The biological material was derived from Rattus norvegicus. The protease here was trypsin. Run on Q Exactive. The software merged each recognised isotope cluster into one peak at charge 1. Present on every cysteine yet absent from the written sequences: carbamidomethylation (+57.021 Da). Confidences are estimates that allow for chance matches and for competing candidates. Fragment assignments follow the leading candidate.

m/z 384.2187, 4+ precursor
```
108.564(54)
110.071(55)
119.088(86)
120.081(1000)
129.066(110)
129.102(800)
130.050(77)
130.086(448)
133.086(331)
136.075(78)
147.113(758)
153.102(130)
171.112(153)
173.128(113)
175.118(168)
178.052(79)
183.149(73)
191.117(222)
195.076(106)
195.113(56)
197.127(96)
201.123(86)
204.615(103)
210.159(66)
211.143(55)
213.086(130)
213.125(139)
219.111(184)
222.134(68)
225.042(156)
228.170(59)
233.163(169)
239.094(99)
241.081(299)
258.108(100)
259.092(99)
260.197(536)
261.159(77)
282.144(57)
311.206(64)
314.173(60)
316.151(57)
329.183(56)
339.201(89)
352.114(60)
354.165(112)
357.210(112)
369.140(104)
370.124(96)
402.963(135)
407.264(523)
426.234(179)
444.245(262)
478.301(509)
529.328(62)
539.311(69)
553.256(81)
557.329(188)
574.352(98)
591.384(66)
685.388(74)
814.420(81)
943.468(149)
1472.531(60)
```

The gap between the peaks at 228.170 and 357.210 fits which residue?
A difference of 129.040 is observed; it matches glutamate (E), residue mass 129.043.

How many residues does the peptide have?
The peptide is 13 residues long.

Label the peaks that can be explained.
y1 (147.113), y2 (260.197), y3 (407.264), y4 (478.301), y5 (591.384), b2 (228.170), b3 (357.210), b4 (444.245), b5 (557.329), b6 (685.388), b7 (814.420), b8 (943.468), y1-H2O (129.102), y1-NH3 (130.086), y5-NH3 (574.352), b2-H2O (210.159), b2-NH3 (211.143), b3-H2O (339.201), b4-H2O (426.234), b5-H2O (539.311), int(SL-CO) (173.128), int(AF-CO) (191.117), int(SL) (201.123), int(AF) (219.111), int(FL-CO) (233.163), int(EE-H2O) (241.081), int(QE) (258.108), int(EE) (259.092), int(FL) (261.159), int(EIA) (314.173), int(VES) (316.151), int(SLQ) (329.183), imm(F) (120.081)

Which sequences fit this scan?
KVESLQEEIAFLK 0.99